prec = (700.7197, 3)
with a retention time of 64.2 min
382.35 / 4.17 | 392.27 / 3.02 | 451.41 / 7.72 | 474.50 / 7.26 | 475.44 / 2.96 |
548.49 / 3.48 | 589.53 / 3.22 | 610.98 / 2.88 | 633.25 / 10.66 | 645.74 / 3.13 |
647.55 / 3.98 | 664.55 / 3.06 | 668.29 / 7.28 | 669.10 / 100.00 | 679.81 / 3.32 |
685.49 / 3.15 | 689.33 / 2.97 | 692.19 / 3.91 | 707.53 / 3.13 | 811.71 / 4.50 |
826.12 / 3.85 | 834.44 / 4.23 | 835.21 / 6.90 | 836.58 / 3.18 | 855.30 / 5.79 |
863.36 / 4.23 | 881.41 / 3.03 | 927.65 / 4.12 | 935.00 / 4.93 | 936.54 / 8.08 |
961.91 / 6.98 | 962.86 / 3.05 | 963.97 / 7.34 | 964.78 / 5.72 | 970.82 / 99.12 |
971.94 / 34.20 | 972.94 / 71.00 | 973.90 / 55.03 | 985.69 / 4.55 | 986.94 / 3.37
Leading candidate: [+304.2071]-SWEEQMIEVGRK[+304.2071] (90%)
Cleavages seen: 6 of 11
Protein's organism: Homo sapiens
Stretches of unproven order: W2-E3, Q5-E8, G10-R11
Explained peaks: 669.10 b(8)²⁺, 633.25 y(8)²⁺, 936.54 a(5), 451.41 y(1), 836.58 b(4), 707.53 b(3), 664.55 y(3), 392.27 b(1)

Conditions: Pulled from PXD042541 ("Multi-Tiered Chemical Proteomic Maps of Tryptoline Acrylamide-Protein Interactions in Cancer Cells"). The sample analysed here came from Homo sapiens. Recorded for this sample: strain: Ramos; material: cells. Peptides were produced with trypsin as the protease. Fragmentation type: CID. Fragment m/z values are accurate only to about 0.5.